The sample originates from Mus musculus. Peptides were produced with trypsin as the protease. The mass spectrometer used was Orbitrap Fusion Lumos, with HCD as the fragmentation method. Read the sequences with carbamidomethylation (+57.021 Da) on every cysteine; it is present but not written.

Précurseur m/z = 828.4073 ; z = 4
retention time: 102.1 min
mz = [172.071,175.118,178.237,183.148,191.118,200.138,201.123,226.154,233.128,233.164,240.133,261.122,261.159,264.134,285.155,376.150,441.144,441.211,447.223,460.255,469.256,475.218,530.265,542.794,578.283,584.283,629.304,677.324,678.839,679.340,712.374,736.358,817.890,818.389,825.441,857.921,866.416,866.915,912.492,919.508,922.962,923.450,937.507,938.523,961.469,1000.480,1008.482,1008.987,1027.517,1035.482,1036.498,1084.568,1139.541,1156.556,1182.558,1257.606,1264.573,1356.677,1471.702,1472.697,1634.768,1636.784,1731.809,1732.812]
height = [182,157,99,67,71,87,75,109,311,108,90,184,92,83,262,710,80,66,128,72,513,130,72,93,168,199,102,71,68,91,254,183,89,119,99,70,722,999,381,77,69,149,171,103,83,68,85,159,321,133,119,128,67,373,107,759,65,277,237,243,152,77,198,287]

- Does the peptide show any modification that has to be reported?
  Yes, specifically phosphorylation on S4.

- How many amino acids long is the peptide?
  Residues: 28.

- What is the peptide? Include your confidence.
  LPKS(ph)PPYTAFLGNLPYDVTEDSIKDFFR
Match confidence: highly likely
Alternative assignments: LPKSPPYT(ph)AFLGNLPYDVTEDSIKDFFR (less likely)
The peaks do not settle the modification site.

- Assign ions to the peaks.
  866.915 [y14^2 isotope]; 1257.606 [y10]; 866.416 [y14^2]; 376.150 [internal-PYD]; 469.256 [y3]; 912.492 [y7]; 1156.556 [y9]; 1027.517 [y8]; 233.128 [internal-PY-CO]; 1732.812 [y14 isotope]; 1356.677 [y11]; 285.155 [internal-LGN]; 712.374 [y5]; 1472.697 [y12 isotope]; 1471.702 [y12]; 584.283 [y4]; 1731.809 [y14]; 261.122 [internal-PY]; 736.358 [y12^2]; 172.071 [internal-GN]; 937.507 [b9-H3PO4]; 1008.987 [y17^2 isotope]; 175.118 [y1]; 1634.768 [y13]; 1035.482 [b9]; 475.218 [internal-PYDV]; 1084.568 [b10-H3PO4]; 818.389 [y13^2 isotope]; 226.154 [internal-PK]; 233.164 [internal-FL-CO]; 1182.558 [b10]; 629.304 [y10^2]; 542.794 [b10-H3PO4^2]; 261.159 [internal-FL]; 679.340 [y11^2 isotope]; 817.890 [y13^2]; 1008.482 [y17^2]; 201.123 [internal-VT]; 677.324 [internal-PPYTAF]; 922.962 [y15^2]; 678.839 [y11^2]; 1139.541 [y9-NH3]; 183.148 [a2]